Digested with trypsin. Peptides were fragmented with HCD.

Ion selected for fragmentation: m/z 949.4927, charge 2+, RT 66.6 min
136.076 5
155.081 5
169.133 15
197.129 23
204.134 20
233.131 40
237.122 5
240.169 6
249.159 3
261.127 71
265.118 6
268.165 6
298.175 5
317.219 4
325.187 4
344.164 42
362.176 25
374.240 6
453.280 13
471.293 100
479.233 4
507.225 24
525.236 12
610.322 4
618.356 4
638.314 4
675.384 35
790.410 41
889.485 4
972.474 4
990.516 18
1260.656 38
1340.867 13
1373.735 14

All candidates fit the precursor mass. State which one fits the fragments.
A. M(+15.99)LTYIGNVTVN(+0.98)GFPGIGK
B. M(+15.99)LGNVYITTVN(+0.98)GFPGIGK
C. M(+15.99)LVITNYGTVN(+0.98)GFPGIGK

A fits best.

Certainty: firm, 99%
Fragment annotation: 204.134 = y2; 317.219 = y3; 374.240 = y4; 471.293 = y5; 618.356 = y6; 675.384 = y7; 790.410 = y8; 889.485 = y9; 990.516 = y10; 1260.656 = y13; 1373.735 = y14; 261.127 = b2; 362.176 = b3; 525.236 = b4; 638.314 = b5; 197.129 = b2-64; 298.175 = b3-64; 344.164 = b3-18; 507.225 = b4-18; 233.131 = a2; 155.081 = internal PG; 237.122 = internal TY-28; 265.118 = internal TY; 268.165 = internal PGI; 325.187 = internal PGIG; 136.076 = Y immonium